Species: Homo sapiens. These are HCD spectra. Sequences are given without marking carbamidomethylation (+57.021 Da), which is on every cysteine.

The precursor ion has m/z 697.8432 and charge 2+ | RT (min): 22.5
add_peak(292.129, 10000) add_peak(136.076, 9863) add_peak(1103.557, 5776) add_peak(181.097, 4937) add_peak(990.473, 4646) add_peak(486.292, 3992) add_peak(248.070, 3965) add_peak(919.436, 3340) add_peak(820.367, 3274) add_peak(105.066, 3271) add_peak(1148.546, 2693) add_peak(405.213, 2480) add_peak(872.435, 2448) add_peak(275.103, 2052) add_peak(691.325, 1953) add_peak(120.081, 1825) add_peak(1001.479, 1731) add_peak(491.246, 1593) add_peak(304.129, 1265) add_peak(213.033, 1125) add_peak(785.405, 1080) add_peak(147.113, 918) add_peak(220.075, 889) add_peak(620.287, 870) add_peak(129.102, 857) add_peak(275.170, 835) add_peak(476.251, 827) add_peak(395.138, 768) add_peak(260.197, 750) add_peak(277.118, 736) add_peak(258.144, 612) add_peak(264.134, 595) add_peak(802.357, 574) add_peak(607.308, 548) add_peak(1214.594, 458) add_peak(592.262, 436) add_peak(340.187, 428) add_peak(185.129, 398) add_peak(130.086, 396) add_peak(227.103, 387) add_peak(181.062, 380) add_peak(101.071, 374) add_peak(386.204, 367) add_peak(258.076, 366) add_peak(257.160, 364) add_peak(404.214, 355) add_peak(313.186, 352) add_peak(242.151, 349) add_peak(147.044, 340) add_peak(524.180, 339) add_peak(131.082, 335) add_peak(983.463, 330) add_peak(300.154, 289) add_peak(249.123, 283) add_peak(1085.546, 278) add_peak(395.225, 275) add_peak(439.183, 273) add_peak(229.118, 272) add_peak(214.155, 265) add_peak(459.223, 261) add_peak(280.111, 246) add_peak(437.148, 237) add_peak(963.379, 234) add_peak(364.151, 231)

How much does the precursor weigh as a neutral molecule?
That works out to 1393.672 Da: (m/z − 1.00728) × 2.

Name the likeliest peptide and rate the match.
#1 YQLAVEAESEQK [very high, 99%]

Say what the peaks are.
147.113  y1
275.170  y2
404.214  y3
491.246  y4
620.287  y5
691.325  y6
820.367  y7
919.436  y8
990.473  y9
1103.557  y10
292.129  b2
405.213  b3
476.251  b4
129.102  y1-H2O
130.086  y1-NH3
257.160  y2-H2O
258.144  y2-NH3
386.204  y3-H2O
802.357  y7-H2O
1085.546  y10-H2O
1214.594  y11-NH3
607.308  y11-H2O 2+
275.103  b2-NH3
459.223  b4-NH3
264.134  a2
185.129  internal LA
214.155  internal QL-CO
229.118  internal VE
242.151  internal QL
300.154  internal AVE
313.186  internal QLA
101.071  imm Q
136.076  imm Y

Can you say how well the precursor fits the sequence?
m/z (calc) = 697.8435; error = -0.5 ppm.

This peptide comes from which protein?
Coatomer subunit beta' (COPB2, P35606), residues 658 to 669.